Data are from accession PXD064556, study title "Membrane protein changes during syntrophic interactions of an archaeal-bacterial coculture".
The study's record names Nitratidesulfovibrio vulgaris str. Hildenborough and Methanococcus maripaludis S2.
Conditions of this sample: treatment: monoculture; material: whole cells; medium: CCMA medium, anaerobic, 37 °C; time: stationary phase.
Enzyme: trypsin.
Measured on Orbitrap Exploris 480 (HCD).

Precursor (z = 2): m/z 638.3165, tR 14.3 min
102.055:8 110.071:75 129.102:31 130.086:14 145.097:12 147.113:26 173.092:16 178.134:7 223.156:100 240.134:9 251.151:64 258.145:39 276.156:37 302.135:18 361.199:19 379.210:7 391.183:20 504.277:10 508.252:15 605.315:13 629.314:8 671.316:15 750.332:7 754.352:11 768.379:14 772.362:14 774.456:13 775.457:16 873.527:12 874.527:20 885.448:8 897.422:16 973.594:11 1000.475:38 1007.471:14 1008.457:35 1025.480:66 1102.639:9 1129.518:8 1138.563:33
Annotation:
147.113 y1
276.156 y2
391.183 y3
605.315 y5
768.379 y6
897.422 y7
1025.480 y8
1138.563 y9
251.151 b2
379.210 b3
508.252 b4
671.316 b5
772.362 b6
885.448 b7
1000.475 b8
1129.518 b9
129.102 y1-H2O
130.086 y1-NH3
258.145 y2-H2O
1007.471 y8-H2O
1008.457 y8-NH3
361.199 b3-H2O
754.352 b6-H2O
223.156 a2
629.314 precursor-H2O++
102.055 E immonium
110.071 H immonium
Peptide call: HIQEYTLDEK
Reliability: tentative, 50%
Competing matches: HIQEYTIDEK [tentative, 50%]
Measured neutral mass: 1274.618 Da